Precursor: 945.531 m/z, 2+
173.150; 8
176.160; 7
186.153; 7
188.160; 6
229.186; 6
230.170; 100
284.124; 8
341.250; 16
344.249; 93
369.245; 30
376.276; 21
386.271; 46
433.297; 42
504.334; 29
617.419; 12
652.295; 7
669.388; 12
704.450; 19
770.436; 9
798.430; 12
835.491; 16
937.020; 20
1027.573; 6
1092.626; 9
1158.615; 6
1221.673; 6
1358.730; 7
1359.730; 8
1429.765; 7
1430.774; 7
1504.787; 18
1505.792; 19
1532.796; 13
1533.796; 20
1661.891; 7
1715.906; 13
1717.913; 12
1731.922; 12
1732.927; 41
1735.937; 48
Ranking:
* [TMT6plex]-RPGEEGTVMSLAGK[TMT6plex] (almost certain)
Modified residues: a TMT 6/10/11-plex tag on the N-terminus and a TMT 6/10/11-plex tag on K14
Formula: C75[13C]8H142N20[15N]2O25S
Matched intensity: 50%
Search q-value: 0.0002
Protein: Mitochondrial import receptor subunit TOM40 homolog (TOMM40, O96008)
Protein positions: 240-253
Neutral mass: 1889.047 Da
Peak annotations: {"y1": 376.28, "y2": 433.30, "y3": 504.33, "y4": 617.42, "y5": 704.45, "y6": 835.49, "y9": 1092.63, "y10": 1221.67, "y13": 1504.79, "b1": 386.27, "b4": 669.39, "b5": 798.43, "a5": 770.44, "p-NH3^2+": 937.02, "internal-PGE": 284.12, "intact tag": 230.17, "y13 iso1": 1505.79}

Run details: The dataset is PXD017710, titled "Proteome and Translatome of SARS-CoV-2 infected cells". Organism: Homo sapiens. Experimental condition: run type: fraction series; material: cells; fraction: 5. The proteins underwent trypsin digestion. Fragmentation by HCD; spectra measured on Q Exactive HF.